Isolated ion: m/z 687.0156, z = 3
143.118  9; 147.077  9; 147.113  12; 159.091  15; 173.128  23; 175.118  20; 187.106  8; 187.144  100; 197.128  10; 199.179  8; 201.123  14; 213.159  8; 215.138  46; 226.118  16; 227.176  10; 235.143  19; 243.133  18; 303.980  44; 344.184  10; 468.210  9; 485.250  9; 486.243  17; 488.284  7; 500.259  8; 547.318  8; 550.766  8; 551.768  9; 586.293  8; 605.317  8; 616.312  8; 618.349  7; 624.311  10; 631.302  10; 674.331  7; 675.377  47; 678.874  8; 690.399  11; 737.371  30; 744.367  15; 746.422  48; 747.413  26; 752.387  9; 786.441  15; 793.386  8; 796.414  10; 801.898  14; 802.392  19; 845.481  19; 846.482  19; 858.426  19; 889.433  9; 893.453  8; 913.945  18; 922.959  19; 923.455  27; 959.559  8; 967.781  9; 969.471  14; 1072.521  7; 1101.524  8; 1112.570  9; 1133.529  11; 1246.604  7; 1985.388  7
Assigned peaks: 175.118 y1+, 605.317 y5+, 752.387 y6+, 1133.529 y9+, 1246.604 y10+, 737.371 y13++, 801.898 y14++, 858.426 y15++, 922.959 y16++, 215.138 b2+, 344.184 b3+, 793.386 y14-NH3++, 913.945 y16-H2O++, 197.128 b2-H2O+, 187.144 a2+, 923.455 y16++ isotope
Top hit: TIELEGGLLEDHFETTVR (0.99)
Chemical formula: C90H143N23O32; Monoisotopic mass: 2058.0269 Da; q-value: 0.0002; Precursor neutral mass: 2058.025 Da

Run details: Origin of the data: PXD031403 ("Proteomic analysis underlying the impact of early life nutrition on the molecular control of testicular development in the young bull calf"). The sample under study is from Bos taurus. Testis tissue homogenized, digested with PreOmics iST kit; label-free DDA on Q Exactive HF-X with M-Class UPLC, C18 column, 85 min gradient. Sample conditions: material: testes parenchyma. Proteins were cut into peptides with trypsin. Spectra were acquired by HCD fragmentation.